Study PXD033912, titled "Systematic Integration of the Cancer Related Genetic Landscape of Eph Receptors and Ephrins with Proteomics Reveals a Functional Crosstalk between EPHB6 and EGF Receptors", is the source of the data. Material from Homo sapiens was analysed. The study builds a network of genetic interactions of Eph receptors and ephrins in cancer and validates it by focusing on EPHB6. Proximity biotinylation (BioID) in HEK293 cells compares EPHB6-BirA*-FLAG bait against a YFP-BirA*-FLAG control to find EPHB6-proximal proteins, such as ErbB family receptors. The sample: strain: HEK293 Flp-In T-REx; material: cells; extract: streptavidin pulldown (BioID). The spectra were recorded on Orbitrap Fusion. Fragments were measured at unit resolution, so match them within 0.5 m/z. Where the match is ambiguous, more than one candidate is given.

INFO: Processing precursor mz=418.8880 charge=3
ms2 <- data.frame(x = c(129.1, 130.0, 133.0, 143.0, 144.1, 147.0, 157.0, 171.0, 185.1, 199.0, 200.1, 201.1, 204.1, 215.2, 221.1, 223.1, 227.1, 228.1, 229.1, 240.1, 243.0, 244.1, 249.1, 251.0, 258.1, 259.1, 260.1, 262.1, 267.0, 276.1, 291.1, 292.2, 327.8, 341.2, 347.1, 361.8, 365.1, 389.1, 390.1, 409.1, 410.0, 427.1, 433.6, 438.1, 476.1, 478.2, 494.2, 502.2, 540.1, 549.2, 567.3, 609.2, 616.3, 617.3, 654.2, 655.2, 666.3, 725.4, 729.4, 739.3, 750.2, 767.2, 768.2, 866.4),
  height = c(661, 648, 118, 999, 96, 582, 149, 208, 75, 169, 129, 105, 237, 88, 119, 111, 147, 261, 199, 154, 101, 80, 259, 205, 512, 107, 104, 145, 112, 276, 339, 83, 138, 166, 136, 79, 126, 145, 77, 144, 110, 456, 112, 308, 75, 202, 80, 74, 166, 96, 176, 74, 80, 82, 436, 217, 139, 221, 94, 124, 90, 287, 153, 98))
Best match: EKT(+79.97)LKWLEK
How sure: highly likely
Runners-up: VC(+57.02)EHLNLLEK, less likely
More than one peptide fits the precursor and some of the fragments.
Mods: phosphorylation on T3
Calculated monoisotopic mass: 1253.6421 Da
Precursor error: +0.1 ppm
Bond coverage: 4 of 8
Organism: Homo sapiens
Observed mass: 1253.642 Da
Matched peaks, assuming the first:
  129.1 y(1)-H2O
  147.0 y(1)
  171.0 b(3)-H3PO4^2
  240.1 b(2)-H2O
  258.1 b(2)
  276.1 y(2)
  389.1 y(3)
  433.6 b(6)^2
  866.4 b(6)